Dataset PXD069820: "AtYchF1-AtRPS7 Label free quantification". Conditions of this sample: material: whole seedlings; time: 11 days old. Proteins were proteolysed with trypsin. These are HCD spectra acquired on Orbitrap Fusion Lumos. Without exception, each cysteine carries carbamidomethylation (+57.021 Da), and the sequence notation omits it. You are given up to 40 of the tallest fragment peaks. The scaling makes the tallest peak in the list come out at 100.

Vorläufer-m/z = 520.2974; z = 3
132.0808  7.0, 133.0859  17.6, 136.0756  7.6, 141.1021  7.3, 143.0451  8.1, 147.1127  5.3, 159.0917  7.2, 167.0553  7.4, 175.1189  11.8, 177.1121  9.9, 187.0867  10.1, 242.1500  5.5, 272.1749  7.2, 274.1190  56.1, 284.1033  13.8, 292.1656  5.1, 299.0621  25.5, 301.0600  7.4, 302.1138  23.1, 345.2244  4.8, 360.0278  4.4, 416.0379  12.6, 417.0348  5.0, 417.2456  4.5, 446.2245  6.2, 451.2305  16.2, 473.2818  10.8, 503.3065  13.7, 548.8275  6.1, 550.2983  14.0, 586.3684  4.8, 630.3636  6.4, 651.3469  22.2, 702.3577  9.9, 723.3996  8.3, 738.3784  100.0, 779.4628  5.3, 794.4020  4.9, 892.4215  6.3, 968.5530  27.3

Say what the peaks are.
| m/z | ion |
|---|---|
| 175.1189 | y1 +R |
| 345.2244 | y3 +GL |
| 473.2818 | y4 +Q |
| 586.3684 | y5 +I |
| 968.5530 | y9 |
| 548.8275 | y10^2 +K |
| 630.3636 | y11^2 +Y |
| 723.3996 | y12^2 +W |
| 272.1749 | a2 |
| 136.0756 | imm Y |
| 159.0917 | imm W |

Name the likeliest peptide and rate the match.
IWYKPDGLIQGLR (firm)